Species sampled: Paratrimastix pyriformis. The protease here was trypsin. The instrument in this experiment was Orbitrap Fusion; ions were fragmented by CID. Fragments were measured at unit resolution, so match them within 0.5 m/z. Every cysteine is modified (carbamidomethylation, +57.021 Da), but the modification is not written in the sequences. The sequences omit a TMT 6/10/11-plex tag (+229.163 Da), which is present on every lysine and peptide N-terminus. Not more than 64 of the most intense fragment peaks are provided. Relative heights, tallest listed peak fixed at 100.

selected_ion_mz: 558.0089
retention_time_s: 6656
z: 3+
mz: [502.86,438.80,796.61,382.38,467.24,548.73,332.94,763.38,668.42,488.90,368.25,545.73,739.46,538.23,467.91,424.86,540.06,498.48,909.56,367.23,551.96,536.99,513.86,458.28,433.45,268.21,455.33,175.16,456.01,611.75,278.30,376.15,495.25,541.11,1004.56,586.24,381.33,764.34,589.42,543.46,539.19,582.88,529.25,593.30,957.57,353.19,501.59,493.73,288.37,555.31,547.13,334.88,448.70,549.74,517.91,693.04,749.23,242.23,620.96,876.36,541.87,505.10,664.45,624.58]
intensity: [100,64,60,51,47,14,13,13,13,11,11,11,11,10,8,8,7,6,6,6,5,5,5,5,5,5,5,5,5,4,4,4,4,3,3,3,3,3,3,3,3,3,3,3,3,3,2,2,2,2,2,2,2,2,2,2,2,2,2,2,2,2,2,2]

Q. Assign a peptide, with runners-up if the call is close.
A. HPEAVLGALPAVLR
Estimated confidence: 99%

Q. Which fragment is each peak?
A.
* 175.16 = y1
* 332.94 = b4++
* 367.23 = b1
* 382.38 = b5++
* 438.80 = b6++
* 455.33 = y9++
* 458.28 = y4
* 467.24 = b7++
* 502.86 = b8++
* 538.23 = y5-NH3
* 539.19 = y5-NH3 isotope
* 555.31 = y5
* 593.30 = b3
* 668.42 = y6
* 739.46 = y7
* 763.38 = b5
* 764.34 = b5 isotope
* 796.61 = y8
* 909.56 = y9
* 1004.56 = b8

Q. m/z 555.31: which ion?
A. m/z 555.31 represents y5, namely the last 5 residues (PAVLR), charge 1+.